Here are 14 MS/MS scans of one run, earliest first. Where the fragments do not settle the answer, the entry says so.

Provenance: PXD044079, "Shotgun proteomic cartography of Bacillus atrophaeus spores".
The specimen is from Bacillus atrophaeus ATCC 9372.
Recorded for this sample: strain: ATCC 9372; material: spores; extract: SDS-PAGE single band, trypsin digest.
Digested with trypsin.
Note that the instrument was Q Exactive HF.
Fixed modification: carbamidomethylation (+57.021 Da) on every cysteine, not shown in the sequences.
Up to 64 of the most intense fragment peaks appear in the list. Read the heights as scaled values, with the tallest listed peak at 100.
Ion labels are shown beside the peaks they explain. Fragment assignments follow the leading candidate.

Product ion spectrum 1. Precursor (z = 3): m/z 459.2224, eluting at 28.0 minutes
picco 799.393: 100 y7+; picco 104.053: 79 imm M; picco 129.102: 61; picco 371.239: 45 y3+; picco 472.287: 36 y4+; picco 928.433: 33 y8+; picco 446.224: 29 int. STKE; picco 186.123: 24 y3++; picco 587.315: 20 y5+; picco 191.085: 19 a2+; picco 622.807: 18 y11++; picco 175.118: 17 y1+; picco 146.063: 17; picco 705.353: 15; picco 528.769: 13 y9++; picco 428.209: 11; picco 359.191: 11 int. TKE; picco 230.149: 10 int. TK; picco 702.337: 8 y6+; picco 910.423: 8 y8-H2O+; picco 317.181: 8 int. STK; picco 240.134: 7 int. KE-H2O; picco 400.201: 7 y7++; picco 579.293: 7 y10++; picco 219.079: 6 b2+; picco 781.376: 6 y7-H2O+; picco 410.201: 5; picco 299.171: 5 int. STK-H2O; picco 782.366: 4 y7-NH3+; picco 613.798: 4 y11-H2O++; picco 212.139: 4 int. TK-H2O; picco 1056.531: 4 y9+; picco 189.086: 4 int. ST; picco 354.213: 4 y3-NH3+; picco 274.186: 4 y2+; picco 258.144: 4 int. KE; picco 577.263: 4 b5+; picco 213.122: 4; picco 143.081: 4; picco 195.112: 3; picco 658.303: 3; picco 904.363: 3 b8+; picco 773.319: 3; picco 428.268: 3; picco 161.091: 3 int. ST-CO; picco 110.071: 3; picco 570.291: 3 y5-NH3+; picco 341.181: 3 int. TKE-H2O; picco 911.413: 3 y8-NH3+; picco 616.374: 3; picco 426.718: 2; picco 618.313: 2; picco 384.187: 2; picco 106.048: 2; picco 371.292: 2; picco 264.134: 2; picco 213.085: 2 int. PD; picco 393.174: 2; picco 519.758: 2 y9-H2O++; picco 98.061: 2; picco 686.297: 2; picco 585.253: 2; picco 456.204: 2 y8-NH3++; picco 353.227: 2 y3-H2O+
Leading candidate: MSTKEPDDTPVR, probability 0.99
Molecular formula: C56H94N16O22S
Monoisotopic mass: 1374.6449 Da
Backbone bonds with an ion: 11 of 11
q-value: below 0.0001

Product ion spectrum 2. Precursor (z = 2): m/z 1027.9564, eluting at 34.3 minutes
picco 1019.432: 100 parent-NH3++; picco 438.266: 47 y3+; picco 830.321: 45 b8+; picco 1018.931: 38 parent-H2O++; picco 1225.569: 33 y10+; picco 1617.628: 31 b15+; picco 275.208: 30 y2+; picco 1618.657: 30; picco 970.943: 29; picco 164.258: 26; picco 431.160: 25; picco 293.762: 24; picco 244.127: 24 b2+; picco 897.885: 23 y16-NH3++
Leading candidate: DKEGGNNDTGWENAEYKK, probability 0.60; alternatively another sequence or form, probability 0.40

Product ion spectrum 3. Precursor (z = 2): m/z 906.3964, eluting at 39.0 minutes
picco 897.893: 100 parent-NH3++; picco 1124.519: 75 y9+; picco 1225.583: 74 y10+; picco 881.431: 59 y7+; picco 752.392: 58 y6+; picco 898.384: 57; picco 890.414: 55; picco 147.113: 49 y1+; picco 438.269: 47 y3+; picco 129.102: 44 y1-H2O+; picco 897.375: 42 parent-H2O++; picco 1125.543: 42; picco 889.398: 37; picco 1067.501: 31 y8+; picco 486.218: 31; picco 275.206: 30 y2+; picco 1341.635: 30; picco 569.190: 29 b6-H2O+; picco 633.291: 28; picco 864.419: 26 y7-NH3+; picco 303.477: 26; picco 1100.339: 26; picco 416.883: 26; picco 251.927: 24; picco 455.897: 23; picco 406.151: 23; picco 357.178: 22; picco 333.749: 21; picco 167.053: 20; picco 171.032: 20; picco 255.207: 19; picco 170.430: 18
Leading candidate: EGGNNDTGWENAEYKK, probability 0.99
Molecular formula: C76H110N22O30
Monoisotopic mass: 1810.7758 Da
Backbone bonds with an ion: 8 of 15
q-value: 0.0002

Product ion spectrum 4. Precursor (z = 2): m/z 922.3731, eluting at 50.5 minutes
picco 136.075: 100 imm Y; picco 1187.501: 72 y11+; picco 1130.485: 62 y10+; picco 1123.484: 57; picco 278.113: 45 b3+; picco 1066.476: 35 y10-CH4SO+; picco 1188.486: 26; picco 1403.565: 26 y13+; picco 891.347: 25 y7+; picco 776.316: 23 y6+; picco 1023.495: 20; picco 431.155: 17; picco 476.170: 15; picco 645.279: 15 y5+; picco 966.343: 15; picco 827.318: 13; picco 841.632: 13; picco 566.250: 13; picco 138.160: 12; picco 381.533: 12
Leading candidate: GGYYSEGPAADMEM(ox)GHR, probability 0.80; alternatively GGYYSEGPAADM(ox)EMGHR, probability 0.10

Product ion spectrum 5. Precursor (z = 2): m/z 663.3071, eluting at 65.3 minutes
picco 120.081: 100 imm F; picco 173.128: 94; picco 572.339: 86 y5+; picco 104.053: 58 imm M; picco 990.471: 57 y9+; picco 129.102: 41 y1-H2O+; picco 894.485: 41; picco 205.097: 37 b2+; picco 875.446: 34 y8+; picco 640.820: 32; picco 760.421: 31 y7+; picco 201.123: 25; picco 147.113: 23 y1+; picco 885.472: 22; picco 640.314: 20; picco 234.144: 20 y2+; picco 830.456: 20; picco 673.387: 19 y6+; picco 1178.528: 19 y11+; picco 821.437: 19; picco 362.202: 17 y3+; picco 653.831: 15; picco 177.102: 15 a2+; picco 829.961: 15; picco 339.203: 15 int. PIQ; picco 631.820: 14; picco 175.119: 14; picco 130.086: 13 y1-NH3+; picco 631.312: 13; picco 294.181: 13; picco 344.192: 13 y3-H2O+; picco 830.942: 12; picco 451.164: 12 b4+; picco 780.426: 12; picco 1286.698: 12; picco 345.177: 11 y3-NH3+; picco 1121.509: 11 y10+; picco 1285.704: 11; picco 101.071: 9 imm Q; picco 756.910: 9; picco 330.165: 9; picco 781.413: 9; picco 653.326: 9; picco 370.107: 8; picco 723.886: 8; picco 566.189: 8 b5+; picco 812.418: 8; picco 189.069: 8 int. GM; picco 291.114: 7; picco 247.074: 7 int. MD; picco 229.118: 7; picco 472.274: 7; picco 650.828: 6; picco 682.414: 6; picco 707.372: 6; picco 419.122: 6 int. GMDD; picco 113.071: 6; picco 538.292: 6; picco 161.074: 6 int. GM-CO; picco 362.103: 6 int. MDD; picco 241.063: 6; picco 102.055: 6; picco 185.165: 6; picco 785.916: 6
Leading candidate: FGMDDSTPIQSK, probability 0.99
Molecular formula: C56H88N14O21S
Monoisotopic mass: 1324.5969 Da
Backbone bonds with an ion: 10 of 11
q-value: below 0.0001

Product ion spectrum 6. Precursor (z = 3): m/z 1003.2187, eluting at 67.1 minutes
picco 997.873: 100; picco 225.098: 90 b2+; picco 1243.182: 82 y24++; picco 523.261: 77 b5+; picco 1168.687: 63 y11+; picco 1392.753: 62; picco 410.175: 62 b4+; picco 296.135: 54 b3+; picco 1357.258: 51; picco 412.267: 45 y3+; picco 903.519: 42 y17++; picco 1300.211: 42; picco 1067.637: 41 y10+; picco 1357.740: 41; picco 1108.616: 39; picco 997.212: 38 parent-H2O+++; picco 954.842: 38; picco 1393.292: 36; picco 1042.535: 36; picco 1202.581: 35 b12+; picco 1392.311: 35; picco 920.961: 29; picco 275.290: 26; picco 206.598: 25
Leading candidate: SHANIGTIGHVDHGKTTLTAAISTVLHKK, probability 0.90
Molecular formula: C131H219N41O40
Monoisotopic mass: 3006.6363 Da
Backbone bonds with an ion: 8 of 28
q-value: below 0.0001

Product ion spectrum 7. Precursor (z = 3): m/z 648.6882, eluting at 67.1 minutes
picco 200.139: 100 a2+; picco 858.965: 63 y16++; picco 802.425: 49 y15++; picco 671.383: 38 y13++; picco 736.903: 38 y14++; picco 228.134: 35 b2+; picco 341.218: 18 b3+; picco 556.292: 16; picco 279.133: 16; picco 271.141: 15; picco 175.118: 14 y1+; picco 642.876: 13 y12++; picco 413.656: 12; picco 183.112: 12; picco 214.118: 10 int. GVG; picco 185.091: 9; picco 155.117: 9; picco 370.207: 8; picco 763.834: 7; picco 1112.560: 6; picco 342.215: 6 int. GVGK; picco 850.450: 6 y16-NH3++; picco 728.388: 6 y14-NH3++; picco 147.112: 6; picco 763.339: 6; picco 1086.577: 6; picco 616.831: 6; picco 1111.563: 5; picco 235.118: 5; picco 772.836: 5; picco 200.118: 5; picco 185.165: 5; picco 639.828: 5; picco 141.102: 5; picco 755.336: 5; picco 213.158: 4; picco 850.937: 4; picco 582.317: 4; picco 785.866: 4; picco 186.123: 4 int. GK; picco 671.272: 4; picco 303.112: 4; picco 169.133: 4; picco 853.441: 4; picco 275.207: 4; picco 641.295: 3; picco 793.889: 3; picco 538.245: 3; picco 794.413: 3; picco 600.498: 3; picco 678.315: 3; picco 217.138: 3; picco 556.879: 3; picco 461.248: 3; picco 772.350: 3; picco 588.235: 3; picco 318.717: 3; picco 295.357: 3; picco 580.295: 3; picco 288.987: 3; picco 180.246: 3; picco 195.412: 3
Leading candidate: NILMMGPTGVGKTEIARR, probability 0.90
Molecular formula: C82H146N26O24S2
Monoisotopic mass: 1943.0445 Da
Backbone bonds with an ion: 6 of 17
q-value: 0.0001

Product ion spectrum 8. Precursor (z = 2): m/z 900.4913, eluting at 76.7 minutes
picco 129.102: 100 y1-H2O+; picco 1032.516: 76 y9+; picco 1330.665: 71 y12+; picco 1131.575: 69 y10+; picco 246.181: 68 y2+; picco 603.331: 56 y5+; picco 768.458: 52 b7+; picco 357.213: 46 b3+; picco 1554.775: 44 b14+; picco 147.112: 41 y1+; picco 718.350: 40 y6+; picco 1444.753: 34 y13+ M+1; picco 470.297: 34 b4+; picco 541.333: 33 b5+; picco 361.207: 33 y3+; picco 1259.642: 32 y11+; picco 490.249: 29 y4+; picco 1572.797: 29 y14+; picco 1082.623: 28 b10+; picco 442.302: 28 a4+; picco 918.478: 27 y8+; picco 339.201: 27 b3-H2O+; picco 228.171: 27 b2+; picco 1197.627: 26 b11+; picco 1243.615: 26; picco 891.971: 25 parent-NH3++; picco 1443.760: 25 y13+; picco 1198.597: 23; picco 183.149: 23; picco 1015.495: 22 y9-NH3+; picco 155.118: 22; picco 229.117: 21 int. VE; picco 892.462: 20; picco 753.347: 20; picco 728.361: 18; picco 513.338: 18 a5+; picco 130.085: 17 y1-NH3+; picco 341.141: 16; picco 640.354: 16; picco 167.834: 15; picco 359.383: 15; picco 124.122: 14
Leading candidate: KVEIAQVNTVDIEDVK, probability 0.99
Molecular formula: C78H134N20O28
Monoisotopic mass: 1798.9676 Da
Backbone bonds with an ion: 13 of 15
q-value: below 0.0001

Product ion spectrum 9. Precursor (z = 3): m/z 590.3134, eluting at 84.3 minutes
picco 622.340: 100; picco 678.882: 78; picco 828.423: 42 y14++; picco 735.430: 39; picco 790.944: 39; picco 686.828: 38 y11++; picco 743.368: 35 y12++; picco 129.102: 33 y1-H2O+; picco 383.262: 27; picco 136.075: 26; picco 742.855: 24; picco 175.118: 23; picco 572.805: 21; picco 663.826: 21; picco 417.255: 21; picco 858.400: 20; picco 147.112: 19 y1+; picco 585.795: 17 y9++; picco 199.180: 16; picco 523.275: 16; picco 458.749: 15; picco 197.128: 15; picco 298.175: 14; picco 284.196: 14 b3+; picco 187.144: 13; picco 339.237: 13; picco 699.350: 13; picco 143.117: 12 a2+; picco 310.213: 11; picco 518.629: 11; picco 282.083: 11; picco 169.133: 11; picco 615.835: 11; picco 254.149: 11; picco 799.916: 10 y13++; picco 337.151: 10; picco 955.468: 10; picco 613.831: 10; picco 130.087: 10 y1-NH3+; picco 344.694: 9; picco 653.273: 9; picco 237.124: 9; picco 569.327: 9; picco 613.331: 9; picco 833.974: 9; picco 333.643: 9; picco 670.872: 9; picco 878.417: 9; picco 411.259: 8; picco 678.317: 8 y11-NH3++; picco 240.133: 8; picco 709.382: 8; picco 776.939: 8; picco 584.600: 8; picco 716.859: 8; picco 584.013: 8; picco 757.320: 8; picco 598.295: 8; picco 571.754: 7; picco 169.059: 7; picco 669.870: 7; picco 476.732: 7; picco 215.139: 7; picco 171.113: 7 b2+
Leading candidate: IGLISDERFQSFQTK, probability 0.90
Molecular formula: C79H125N21O25
Monoisotopic mass: 1767.9155 Da
Backbone bonds with an ion: 6 of 14
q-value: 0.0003

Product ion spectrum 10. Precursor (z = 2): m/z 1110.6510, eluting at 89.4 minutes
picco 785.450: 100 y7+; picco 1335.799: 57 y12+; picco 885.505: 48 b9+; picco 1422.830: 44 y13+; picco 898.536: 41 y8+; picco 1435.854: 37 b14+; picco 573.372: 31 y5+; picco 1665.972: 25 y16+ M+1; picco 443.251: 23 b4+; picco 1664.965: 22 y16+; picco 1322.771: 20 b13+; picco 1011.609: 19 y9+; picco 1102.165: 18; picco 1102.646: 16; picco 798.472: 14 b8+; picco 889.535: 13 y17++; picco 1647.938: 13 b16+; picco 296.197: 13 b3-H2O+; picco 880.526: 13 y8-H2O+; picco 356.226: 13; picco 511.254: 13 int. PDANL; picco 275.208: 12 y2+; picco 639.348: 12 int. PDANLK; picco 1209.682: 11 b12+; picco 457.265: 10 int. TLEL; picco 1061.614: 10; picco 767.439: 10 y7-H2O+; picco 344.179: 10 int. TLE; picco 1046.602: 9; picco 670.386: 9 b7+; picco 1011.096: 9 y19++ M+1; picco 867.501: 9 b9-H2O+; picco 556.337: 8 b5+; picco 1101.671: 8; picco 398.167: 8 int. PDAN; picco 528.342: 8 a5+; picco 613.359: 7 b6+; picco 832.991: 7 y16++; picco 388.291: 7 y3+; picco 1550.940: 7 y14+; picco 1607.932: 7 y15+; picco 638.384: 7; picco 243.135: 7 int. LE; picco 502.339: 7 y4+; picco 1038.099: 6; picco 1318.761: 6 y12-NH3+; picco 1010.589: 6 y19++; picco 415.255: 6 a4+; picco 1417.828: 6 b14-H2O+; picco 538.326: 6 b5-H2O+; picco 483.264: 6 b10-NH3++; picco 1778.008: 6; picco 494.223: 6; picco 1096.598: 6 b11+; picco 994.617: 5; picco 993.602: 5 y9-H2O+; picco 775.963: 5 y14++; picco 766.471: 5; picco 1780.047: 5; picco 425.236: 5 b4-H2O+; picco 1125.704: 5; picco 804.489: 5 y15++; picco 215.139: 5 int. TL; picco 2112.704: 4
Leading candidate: VTLELGGKSPNIILPDANLKK, probability 0.99
Molecular formula: C100H174N26O30
Monoisotopic mass: 2219.2889 Da
Backbone bonds with an ion: 15 of 20
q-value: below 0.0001

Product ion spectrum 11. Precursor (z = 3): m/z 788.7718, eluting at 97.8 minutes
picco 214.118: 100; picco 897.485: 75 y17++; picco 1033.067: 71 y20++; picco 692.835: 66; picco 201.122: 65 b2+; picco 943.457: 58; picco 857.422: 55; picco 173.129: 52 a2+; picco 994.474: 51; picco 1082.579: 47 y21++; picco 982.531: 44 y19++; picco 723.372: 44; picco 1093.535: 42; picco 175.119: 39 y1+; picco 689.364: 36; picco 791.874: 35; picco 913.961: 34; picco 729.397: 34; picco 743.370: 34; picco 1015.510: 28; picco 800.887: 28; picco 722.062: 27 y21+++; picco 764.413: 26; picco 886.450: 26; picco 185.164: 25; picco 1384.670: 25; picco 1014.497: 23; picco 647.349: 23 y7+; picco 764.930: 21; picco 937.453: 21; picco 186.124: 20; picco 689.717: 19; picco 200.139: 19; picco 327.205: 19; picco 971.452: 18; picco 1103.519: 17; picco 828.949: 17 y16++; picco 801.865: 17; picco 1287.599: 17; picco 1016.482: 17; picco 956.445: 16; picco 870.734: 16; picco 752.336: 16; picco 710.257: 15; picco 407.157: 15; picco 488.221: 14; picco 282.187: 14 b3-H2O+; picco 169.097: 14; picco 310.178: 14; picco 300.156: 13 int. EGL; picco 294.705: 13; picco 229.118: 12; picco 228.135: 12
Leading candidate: SIVTGLHEGLREQLLAGLSGSAR, probability 0.90
Molecular formula: C101H174N32O33
Monoisotopic mass: 2363.2921 Da
Backbone bonds with an ion: 7 of 22
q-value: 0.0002

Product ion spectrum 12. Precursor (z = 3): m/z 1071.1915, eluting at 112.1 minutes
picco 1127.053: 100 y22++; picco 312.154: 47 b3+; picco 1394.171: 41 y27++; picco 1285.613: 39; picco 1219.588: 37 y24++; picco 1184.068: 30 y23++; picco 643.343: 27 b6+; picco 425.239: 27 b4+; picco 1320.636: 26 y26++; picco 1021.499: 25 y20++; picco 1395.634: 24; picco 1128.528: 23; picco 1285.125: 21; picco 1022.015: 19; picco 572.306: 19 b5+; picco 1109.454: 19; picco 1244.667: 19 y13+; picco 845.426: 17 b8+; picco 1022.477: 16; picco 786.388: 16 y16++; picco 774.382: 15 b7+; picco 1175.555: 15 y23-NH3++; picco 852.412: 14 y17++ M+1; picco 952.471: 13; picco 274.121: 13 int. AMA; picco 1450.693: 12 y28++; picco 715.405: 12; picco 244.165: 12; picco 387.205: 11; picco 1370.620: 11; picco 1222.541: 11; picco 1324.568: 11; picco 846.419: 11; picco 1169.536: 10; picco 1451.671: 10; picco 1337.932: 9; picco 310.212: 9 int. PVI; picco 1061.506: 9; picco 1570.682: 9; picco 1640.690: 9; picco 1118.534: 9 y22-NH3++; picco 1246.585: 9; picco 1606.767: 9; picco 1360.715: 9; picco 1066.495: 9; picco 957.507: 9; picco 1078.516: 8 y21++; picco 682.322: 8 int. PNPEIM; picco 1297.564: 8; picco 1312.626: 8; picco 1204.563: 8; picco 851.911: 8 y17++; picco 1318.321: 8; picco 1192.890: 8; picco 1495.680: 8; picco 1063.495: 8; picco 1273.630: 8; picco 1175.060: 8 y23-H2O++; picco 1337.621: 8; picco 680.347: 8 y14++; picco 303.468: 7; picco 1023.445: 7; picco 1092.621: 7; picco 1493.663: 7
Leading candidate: DPVIFAMANPNPEIMPDDAREAGASVIGTGR, probability 0.90
Molecular formula: C137H219N39O46S2
Monoisotopic mass: 3210.5438 Da
Backbone bonds with an ion: 13 of 30
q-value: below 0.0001

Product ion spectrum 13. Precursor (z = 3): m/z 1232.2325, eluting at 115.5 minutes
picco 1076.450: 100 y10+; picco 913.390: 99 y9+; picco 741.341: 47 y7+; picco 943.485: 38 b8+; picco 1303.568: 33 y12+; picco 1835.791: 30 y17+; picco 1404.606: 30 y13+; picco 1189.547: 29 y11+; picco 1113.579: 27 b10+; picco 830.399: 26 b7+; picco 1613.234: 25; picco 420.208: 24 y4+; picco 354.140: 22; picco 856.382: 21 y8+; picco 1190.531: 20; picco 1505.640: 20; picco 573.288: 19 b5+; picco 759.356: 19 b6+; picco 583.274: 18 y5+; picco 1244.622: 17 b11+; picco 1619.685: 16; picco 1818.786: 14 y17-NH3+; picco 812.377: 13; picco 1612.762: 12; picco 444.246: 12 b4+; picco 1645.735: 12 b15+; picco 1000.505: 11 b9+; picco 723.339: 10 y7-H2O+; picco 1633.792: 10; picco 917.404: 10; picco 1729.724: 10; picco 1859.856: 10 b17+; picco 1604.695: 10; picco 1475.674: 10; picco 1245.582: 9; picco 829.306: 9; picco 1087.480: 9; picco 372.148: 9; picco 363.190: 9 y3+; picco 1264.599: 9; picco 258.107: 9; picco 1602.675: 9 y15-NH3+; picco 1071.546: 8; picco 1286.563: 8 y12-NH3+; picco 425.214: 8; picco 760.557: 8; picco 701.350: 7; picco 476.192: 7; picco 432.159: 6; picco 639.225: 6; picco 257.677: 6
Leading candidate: DSKIEWALGLMNDGDTISENTTNLYGDGTYGDTK, probability 0.99
Molecular formula: C157H240N40O61S
Monoisotopic mass: 3693.6628 Da
Backbone bonds with an ion: 20 of 33
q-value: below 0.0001

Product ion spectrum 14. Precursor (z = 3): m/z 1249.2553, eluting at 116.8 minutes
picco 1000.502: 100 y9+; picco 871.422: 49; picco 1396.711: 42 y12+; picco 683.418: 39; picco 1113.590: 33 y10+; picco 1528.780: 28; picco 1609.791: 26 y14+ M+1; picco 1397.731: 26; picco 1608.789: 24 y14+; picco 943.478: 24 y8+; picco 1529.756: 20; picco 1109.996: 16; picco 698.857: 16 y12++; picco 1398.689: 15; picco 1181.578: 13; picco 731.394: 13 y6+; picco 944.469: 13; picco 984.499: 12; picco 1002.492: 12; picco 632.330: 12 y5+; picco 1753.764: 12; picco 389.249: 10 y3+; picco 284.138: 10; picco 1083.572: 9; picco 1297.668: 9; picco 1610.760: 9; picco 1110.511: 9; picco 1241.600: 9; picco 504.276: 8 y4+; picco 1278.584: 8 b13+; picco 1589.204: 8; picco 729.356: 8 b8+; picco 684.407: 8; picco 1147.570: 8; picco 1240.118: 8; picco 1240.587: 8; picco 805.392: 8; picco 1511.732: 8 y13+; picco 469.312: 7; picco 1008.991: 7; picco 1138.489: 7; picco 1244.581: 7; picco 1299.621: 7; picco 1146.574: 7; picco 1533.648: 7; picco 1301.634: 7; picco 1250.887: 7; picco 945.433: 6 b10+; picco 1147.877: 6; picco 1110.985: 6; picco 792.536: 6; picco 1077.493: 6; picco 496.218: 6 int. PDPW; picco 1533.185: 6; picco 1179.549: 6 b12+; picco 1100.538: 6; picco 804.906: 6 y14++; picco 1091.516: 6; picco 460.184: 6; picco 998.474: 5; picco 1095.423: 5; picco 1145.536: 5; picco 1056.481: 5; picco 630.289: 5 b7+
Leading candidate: MIAEGAGVSEYAVGWQSEGNTPDPWLGPDVQDLTR, probability 0.90
Molecular formula: C164H245N43O56S
Monoisotopic mass: 3744.7366 Da
Backbone bonds with an ion: 15 of 34
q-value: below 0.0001